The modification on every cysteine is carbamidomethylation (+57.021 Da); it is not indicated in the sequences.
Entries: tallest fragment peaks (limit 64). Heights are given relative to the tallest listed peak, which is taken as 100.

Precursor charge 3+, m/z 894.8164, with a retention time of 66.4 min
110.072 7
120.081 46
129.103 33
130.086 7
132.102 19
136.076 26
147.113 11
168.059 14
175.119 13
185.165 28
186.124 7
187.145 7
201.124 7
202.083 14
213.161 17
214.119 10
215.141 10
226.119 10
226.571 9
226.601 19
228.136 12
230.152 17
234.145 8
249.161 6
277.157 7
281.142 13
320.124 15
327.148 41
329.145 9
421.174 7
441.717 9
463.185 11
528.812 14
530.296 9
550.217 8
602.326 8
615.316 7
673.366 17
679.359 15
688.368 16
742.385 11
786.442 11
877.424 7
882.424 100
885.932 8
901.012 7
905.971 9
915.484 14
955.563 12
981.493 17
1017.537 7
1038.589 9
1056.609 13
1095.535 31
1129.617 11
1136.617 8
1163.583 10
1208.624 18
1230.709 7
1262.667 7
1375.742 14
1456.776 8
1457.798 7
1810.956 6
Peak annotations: y1 at 147.11, y2 at 234.15, y8 at 882.42, y8++ at 441.72, y9 at 981.49, y10 at 1095.54, y11 at 1208.62, b2 at 213.16, b9 at 955.56, b10 at 1056.61, b10++ at 528.81, b13 at 1375.74, b13++ at 688.37, b17++ at 901.01, y1-H2O at 129.10, y1-NH3 at 130.09, b10-H2O at 1038.59, b13-H2O++ at 679.36, b14-H2O at 1456.78, b14-NH3 at 1457.80, a2 at 185.17, int. NV-CO at 186.12, int. IT-CO at 187.15, int. NV at 214.12, int. IT at 215.14, int. LN at 228.14, int. TK at 230.15, int. FGD at 320.12, int. TFGD at 421.17, int. PSYD at 463.19, int. PSYDS at 550.22, int. PLTMAT at 615.32, imm(F) at 120.08, imm(Y) at 136.08
Proposed peptide: VITKPLTMATFGDVLNVPSYDSVSK - 90%
Modified residues: none
Chemical formula: C121H196N28O38S
Theoretical neutral mass: 2681.3986 Da
Mass error: +10.7 ppm
Share of listed intensity explained: 63%
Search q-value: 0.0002
Observed mass: 2681.427 Da
Order not shown by the fragments: V1-I2, T3-A9, F11-D13, P18-V23

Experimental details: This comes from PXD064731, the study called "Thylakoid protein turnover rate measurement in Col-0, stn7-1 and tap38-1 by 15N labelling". This one is from Arabidopsis thaliana. Sample conditions: strain: Col-0; genotype: wild type; treatment: 15N metabolic labelling. The proteins had been digested by trypsin. The mass spectrometer used was Orbitrap Exploris 240, with HCD as the fragmentation method.